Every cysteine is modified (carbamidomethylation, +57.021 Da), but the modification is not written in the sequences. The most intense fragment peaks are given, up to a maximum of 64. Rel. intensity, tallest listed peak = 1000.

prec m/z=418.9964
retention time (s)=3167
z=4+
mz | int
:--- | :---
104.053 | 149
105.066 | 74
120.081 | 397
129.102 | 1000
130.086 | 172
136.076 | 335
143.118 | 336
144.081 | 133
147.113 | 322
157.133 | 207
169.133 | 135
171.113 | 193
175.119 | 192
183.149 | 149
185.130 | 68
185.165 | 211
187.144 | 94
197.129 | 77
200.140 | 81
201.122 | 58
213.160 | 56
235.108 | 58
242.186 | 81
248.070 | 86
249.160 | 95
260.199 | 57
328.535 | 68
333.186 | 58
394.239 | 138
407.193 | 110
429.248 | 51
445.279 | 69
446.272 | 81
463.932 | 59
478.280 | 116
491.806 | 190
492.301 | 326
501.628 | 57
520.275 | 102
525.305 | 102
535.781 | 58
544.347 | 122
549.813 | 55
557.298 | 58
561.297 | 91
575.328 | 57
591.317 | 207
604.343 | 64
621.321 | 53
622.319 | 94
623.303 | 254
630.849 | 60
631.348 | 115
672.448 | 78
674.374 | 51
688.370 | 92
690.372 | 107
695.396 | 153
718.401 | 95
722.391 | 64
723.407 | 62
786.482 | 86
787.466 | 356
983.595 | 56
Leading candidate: VALKYDPVN(deam)KVNAIK (prob. 0.99)
Modifications: deamidation on N9 | Monoisotopic mass: 1671.9560 Da | Share of listed intensity explained: 49% | Bond coverage: 12 of 14 | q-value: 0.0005 | Protein: Small ribosomal subunit protein uS8 (rpsH, A0A139L2R7) | Location: 60-74 | Protein's organism: Bacteroides intestinalis | Residues the ladder does not order: P7-V8, N12-A13
Annotation:
129.102  y1-H2O
130.086  y1-NH3
136.076  Y immonium
143.118  a2
147.113  y1
171.113  b2
242.186  y2-H2O
260.199  y2
328.535  y9+++
394.239  y7++
407.193  int KYD
445.279  y4
463.932  y12+++
492.301  y9++
501.628  y13+++
525.305  y14+++
544.347  y5
549.813  y10++
631.348  y11++
672.448  y6
695.396  y12++
787.466  y7
983.595  y9

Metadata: Proteins were cut into peptides with trypsin. Instrument used: Orbitrap Exploris 480. Fragmentation used: HCD.